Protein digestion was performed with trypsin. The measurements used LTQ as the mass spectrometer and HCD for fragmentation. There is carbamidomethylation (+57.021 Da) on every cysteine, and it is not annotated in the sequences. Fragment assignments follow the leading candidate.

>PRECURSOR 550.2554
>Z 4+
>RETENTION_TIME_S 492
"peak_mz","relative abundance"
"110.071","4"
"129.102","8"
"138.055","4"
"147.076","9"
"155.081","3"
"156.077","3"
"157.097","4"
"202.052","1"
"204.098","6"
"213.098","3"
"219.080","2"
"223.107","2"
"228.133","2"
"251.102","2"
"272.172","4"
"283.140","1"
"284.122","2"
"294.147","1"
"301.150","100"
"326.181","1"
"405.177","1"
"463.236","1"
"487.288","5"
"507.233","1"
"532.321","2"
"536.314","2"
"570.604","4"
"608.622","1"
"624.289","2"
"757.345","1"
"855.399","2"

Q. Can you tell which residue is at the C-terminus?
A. Histidine (H)

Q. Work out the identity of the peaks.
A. H immonium at 110.071, a2 at 129.102, y1 at 156.077, b2 at 157.097, y2 at 213.098, b3 at 228.133, y3 at 326.181, y4 at 463.236, y10(2+) at 507.233, y16(3+) at 570.604, y17(3+) at 608.622, y12(2+) at 624.289, y14(2+) at 757.345, y16(2+) at 855.399

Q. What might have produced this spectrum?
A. GVAM(ox)NPVEHPHGGGNHQHIGH (confident, 99%)

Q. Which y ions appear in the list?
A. y1, y2, y3, y4, y10, y12, y14, y16 and y17.

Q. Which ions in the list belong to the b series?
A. b2 and b3.

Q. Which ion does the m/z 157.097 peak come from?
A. m/z 157.097 is b2: the first 2 residues (GV), charge 1+.